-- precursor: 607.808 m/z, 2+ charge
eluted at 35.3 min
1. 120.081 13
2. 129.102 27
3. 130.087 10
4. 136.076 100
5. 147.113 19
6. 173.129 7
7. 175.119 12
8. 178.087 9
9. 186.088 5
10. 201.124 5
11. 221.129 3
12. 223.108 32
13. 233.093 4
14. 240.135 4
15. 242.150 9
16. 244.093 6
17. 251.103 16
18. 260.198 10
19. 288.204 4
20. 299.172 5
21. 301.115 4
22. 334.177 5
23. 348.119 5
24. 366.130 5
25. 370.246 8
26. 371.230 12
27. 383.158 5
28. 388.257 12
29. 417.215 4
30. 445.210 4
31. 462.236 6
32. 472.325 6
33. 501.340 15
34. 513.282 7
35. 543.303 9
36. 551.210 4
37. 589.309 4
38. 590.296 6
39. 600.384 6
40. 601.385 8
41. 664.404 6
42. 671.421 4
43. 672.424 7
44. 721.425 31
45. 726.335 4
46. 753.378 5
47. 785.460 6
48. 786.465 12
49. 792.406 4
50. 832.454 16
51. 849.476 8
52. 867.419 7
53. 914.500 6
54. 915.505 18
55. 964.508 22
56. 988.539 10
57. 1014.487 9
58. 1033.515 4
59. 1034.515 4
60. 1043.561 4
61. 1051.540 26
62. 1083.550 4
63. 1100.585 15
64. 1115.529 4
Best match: YSN[Deamidated]QGYIQIK
Confidence in the match: near certain
Chemical formula: C55H83N13O18
Monoisotopic mass: 1213.5979 Da
Stretches of unproven order: none
Fragment ions:
ion	m/z
y(1)	147.11
y(2)	260.20
y(3)	388.26
y(4)	501.34
y(5)	664.40
y(6)	721.43
y(7)	849.48
y(8)	964.51
y(9)	1051.54
b(2)	251.10
b(3)	366.13
b(5)	551.21
y(1)-H2O	129.10
y(1)-NH3	130.09
y(3)-H2O	370.25
y(3)-NH3	371.23
y(7)-NH3	832.45
y(9)-NH3	1034.52
b(2)-H2O	233.09
b(3)-H2O	348.12
a(2)	223.11
int(QG)	186.09
int(IQ)	242.15
int(N[Deamidated]Q)	244.09
int(N[Deamidated]QG)	301.12
int(GYI)	334.18
int(QGYI)	462.24
imm Y	136.08

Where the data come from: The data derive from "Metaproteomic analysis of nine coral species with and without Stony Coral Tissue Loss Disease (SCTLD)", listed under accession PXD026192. For digestion, trypsin was used. The spectra were recorded on Orbitrap Fusion Lumos.